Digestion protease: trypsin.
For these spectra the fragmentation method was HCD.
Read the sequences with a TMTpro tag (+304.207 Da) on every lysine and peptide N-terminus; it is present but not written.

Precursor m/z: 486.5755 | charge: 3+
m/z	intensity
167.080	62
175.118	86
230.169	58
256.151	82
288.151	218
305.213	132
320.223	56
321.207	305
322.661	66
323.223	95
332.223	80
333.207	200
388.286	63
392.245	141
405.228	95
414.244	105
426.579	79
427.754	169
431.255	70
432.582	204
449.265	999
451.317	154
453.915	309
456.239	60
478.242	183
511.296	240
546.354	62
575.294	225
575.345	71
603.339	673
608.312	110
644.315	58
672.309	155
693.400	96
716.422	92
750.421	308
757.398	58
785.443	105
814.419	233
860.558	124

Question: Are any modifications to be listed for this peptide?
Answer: Yes. On the peptide: phosphorylation on S6 and oxidation on M9.

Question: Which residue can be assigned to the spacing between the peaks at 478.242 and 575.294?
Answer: The step is 97.052; proline (P) has residue mass 97.053 and matches it.

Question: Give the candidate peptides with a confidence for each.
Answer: SGPGLS(+79.97)PGM(+15.99)VR
Chance of being right: 99%

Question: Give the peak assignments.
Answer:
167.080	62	?
175.118	86	y1
230.169	58	?
256.151	82	y5-CH4SO²⁺
288.151	218	y5²⁺
305.213	132	intact tag
320.223	56	?
321.207	305	?
322.661	66	y6-H3PO4²⁺
323.223	95	?
332.223	80	?
333.207	200	?
388.286	63	?
392.245	141	b1
405.228	95	?
414.244	105	y4-CH4SO
426.579	79	?
427.754	169	?
431.255	70	b2-H2O
432.582	204	?
449.265	999	b2
451.317	154	?
453.915	309	prec-H3PO4³⁺
456.239	60	y9-H3PO4²⁺
478.242	183	y4
511.296	240	y5-CH4SO
546.354	62	?
575.294	225	y5
575.345	71	a4
603.339	673	b4
608.312	110	?
644.315	58	y6-H3PO4
672.309	155	?
693.400	96	?
716.422	92	b5
750.421	308	?
757.398	58	y7-H3PO4
785.443	105	b6-H3PO4
814.419	233	y8-H3PO4
860.558	124	?

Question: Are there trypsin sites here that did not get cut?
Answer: No site was missed.

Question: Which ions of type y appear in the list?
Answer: y1, y4 and y5.

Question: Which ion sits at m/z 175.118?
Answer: m/z 175.118 is y1: the last residue (R), charge 1+.